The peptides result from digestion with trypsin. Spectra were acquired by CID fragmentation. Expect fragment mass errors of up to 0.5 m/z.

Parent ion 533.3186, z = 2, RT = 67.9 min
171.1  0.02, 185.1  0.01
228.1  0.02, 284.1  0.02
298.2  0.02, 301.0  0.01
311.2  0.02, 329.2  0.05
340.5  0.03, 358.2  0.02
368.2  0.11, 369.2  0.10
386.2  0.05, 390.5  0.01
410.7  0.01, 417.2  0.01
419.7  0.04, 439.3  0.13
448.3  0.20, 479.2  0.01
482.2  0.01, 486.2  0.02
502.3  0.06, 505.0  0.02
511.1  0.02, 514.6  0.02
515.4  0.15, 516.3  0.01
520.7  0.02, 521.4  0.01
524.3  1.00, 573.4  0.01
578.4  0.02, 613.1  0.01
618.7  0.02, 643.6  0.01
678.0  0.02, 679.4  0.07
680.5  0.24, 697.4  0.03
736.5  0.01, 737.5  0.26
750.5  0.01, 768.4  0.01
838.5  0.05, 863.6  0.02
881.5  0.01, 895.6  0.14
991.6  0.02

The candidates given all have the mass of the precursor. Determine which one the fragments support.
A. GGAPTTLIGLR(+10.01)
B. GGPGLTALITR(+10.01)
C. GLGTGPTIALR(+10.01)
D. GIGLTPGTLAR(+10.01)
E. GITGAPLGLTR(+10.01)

C, GLGTGPTIALR(+10.01). Matches (b and y ions) = 5 for A, 3 for B, 19 for C, 11 for D and 9 for E.

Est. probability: 99%
Explained peaks:
| m/z | ion |
|---|---|
| 329.2 | b4 |
| 368.2 | b5-H2O |
| 386.2 | b5 |
| 419.7 | y8^2+ |
| 439.3 | y9-H2O^2+ |
| 448.3 | y9^2+ |
| 524.3 | precursor-H2O^2+ |
| 679.4 | b8-H2O |
| 680.5 | y6 |
| 697.4 | b8 |
| 737.5 | y7 |
| 838.5 | y8 |
| 863.6 | b10-H2O |
| 895.6 | y9 |